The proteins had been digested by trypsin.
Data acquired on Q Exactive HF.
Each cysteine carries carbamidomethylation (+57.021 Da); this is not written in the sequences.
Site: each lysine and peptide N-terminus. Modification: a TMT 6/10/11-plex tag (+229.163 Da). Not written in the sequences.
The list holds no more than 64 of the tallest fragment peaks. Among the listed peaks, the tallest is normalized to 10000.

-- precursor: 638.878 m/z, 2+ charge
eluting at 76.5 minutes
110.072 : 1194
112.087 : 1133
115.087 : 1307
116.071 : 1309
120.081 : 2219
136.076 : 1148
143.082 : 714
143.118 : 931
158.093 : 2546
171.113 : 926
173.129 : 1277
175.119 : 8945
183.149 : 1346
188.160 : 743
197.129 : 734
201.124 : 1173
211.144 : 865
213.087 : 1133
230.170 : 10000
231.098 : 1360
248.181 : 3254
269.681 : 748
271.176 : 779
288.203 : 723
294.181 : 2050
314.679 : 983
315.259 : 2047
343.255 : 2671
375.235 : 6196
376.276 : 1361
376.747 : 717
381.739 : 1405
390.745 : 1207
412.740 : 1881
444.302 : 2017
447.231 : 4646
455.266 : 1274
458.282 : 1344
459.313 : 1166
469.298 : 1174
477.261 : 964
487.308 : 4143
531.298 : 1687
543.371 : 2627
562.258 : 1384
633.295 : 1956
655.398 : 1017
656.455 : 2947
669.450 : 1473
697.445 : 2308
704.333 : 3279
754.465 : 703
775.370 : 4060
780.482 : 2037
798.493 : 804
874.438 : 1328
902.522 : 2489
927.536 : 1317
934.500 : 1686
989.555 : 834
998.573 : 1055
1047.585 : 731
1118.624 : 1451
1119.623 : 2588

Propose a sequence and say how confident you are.
1) LTVLMDSLR	99%

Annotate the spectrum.
112.087: immonium R-NH3, 158.093: y(1)-NH3, 175.119: y(1), 230.170: intact tag, 271.176: y(2)-NH3, 288.203: y(2), 315.259: a(1), 343.255: b(1), 375.235: y(3), 444.302: b(2), 543.371: b(3), 656.455: b(4), 902.522: b(6), 934.500: y(8), 989.555: b(7)

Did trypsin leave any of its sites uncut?
No site was missed.

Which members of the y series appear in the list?
y1, y2, y3 and y8.

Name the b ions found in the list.
b1, b2, b3, b4, b6 and b7.